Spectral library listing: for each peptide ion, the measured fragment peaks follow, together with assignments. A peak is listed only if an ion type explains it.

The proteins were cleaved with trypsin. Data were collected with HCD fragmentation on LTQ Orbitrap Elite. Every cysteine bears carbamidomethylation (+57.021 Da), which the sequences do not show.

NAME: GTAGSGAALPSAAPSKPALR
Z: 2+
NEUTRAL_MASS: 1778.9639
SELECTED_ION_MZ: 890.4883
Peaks
175.119 [3] (y_1)
287.136 [2] (b_4)
313.188 [2] (internal-PSK)
356.158 [2] (b_5-H2O)
456.295 [8] (y_4)
484.215 [6] (b_7-H2O)
502.229 [2] (b_7)
545.268 [2] (a_8)
547.821 [7] (y_11^2)
555.254 [15] (b_8-H2O)
573.263 [7] (b_8)
604.363 [3] (y_12^2)
639.884 [1] (y_13^2)
658.353 [3] (a_9)
668.337 [20] (b_9-H2O)
686.349 [10] (b_9)
768.471 [15] (y_7)
811.454 [1] (y_18^2)
839.515 [7] (y_8)
881.493 [2] (precursor-H2O^2)
910.547 [3] (y_9)
941.466 [1] (b_12)
997.589 [3] (y_10)
1012.495 [2] (b_13)
1076.621 [1] (y_11-H2O)
1077.607 [2] (y_11-NH3)
1094.633 [100] (y_11)
1207.719 [14] (y_12)
1278.756 [10] (y_13)
1349.787 [2] (y_14)
1406.824 [3] (y_15)
//
Match confidence: almost certain